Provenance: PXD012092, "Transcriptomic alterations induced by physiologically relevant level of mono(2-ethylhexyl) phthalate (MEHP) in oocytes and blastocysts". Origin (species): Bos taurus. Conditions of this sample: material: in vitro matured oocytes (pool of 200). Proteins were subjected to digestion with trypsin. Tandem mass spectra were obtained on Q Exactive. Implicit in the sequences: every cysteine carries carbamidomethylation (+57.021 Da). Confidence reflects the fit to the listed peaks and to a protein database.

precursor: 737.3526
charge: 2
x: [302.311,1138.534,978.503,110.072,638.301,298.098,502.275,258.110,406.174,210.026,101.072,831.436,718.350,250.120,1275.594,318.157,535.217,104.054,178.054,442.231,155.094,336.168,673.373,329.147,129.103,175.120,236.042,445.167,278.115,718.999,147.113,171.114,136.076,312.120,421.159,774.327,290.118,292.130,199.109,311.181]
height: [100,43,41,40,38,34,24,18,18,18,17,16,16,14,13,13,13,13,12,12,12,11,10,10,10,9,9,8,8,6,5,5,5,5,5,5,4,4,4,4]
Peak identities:
y1	175.120
y5	502.275
y7	718.350
y8	831.436
y9	978.503
y10	1138.534
y11	1275.594
y11^2+	638.301
b2	199.109
b3	336.168
b3-H2O	318.157
a2	171.114
internal HC	298.098
internal HCF	445.167
Imm-Q	101.072
Imm-H	110.072
Peptide: TPHCFLTDQGAAR
Reliability: confident
Chemical formula: C62H96N20O20S
Theoretical neutral mass: 1472.6830 Da
Backbone bonds with an ion: 7 of 12
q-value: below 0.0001
From protein: Isoaspartyl peptidase/L-asparaginase (ASRGL1, Q32LE5)
Residues: 112-124
Neutral mass: 1472.691 Da
Order not shown by the fragments: T1-P2, T7-D8, Q9-A12